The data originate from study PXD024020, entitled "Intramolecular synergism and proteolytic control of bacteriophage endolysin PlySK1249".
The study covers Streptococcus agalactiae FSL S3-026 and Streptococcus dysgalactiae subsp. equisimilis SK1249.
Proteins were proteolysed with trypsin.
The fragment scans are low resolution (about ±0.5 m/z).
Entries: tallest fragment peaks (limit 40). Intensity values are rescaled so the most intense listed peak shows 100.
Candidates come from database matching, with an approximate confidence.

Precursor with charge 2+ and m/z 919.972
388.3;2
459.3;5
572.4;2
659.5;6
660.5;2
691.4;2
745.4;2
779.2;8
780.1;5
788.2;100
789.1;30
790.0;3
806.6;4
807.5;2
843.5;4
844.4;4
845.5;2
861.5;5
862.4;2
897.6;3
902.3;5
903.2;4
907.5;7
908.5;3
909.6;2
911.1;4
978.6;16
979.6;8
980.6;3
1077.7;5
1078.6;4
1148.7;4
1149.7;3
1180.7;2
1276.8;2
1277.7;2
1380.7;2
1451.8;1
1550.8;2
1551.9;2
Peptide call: YTPSNQAVATFSLAVNR (confident)
Mods: none
Monoisotopic mass: 1837.9323 Da
Matched intensity: 76%
Protein's organism: Streptococcus agalactiae
Precursor neutral mass: 1837.929 Da
Order taken from the database: Y1-T2, P3-N5, N16-R17
Ions assigned:
388.3 y3
459.3 y4
572.4 y5
659.5 y6
806.6 y7
907.5 y8
978.6 y9
1077.7 y10
1148.7 y11
1276.8 y12
788.2 y15++
691.4 b6
861.5 b8
1380.7 b13
1451.8 b14
1550.8 b15
745.4 b7-NH3
843.5 b8-H2O
844.4 b8-NH3
911.1 precursor-H2O++
660.5 y6 isotope
807.5 y7 isotope
845.5 b8-NH3 isotope
862.4 b8 isotope
908.5 y8 isotope
979.6 y9 isotope
1078.6 y10 isotope
1149.7 y11 isotope
1551.9 b15 isotope